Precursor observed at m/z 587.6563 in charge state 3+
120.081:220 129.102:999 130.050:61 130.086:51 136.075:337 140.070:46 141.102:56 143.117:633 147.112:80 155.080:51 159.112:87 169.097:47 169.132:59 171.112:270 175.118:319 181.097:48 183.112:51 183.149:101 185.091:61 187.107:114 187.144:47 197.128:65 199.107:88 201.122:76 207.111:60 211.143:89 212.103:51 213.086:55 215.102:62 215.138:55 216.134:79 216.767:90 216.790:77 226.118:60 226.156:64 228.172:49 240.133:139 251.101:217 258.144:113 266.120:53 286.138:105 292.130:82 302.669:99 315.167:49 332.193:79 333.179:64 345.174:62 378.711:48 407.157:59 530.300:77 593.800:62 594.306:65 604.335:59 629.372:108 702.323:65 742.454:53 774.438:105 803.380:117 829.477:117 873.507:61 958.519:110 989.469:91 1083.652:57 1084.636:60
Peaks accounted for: y1-H2O (129.102), y1-NH3 (130.086), Y immonium (136.075), a2 (143.117), y1 (147.112), b2 (171.112), y2-NH3 (201.122), a3 (258.144), b3 (286.138), y3-NH3 (315.167), y3 (332.193), internal DYQ (407.157), y7 (774.438), y8 (873.507), y10 (1083.652)
Candidates, best first:
  AVDYQTPLVTNVKNAK (confidence 0.90)
PTMs: none
Chemical formula: C78H129N21O25
Monoisotopic mass: 1759.9468 Da
Explained intensity: 43%
Cleavages seen: 7 of 15
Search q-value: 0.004
Measured neutral mass: 1759.947 Da
Specificity: one end was not made by the enzyme

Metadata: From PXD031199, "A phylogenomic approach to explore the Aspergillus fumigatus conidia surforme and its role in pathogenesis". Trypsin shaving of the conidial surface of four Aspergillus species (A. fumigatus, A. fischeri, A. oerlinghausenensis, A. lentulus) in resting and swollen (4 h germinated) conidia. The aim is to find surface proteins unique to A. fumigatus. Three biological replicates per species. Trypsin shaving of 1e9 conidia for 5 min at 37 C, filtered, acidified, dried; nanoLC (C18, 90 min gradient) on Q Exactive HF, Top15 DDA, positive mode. Conditions of this sample: material: conidial surface peptides (trypsin shaving); medium: potato dextrose agar. Proteins were subjected to digestion with trypsin. These spectra were measured on Q Exactive HF.